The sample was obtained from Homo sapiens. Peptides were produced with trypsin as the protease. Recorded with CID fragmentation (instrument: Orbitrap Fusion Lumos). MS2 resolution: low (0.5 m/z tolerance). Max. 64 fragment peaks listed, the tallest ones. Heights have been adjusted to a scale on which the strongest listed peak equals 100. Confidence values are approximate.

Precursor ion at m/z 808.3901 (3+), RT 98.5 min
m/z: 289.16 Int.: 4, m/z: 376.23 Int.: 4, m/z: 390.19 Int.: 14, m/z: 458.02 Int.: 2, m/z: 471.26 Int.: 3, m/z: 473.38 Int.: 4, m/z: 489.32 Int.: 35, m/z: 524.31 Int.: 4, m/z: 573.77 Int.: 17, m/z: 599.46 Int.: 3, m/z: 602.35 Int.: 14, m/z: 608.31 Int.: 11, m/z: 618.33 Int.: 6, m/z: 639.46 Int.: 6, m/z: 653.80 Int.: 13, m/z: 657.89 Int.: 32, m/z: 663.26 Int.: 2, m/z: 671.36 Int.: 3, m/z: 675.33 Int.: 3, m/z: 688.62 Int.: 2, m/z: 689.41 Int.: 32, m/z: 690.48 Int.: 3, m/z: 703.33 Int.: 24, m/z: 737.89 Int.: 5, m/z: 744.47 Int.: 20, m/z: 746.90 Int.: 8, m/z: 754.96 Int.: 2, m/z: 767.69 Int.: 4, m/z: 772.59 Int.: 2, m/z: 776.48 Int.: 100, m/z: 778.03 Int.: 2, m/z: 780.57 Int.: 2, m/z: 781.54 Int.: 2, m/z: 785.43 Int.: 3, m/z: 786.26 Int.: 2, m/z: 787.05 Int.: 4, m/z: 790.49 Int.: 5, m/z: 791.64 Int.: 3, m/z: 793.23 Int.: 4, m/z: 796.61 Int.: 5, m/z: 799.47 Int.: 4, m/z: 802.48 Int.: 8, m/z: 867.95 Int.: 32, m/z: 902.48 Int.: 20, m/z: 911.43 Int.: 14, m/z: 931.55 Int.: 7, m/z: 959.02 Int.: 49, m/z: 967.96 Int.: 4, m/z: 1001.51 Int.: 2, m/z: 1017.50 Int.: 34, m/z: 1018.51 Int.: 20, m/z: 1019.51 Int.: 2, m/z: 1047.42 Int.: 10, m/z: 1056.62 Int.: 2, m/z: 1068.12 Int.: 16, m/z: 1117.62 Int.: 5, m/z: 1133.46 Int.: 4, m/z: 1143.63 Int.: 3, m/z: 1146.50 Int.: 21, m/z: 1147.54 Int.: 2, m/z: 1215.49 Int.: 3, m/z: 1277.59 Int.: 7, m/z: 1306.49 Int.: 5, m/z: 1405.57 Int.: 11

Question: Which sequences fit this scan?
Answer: [TMT6plex]-GDTDGEDQVC[Carbamidomethyl]VSEISIVTNR
Confidence in the match: 99%
Other possibilities: -

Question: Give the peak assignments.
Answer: {"289.16": "y2", "390.19": "y3", "471.26": "y4-H2O", "489.32": "y4", "573.77": "b9 2+", "602.35": "y5", "618.33": "b4", "639.46": "y11 2+", "653.80": "b10 2+", "671.36": "y6-H2O", "675.33": "b5", "689.41": "y6", "690.48": "y6 iso1", "703.33": "b11 2+", "737.89": "b12-H2O 2+", "746.90": "b12 2+", "785.43": "y7-NH3", "867.95": "b14 2+", "902.48": "b15-H2O 2+", "911.43": "b15 2+", "931.55": "y8", "959.02": "b16-H2O 2+", "967.96": "b16 2+", "1001.51": "y9-NH3", "1017.50": "b17 2+", "1018.51": "y9", "1019.51": "y9 iso1", "1047.42": "b8", "1068.12": "b18 2+", "1117.62": "y10", "1146.50": "b9", "1147.54": "b9 iso1", "1277.59": "y11", "1306.49": "b10", "1405.57": "b11"}

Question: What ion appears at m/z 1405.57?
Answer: At m/z 1405.57: b11, corresponding to the first 11 residues (GDTDGEDQVCV), charge 1+.

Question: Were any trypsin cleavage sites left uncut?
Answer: The peptide contains none.

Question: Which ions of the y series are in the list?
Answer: y2, y3, y4, y5, y6, y8, y9, y10 and y11.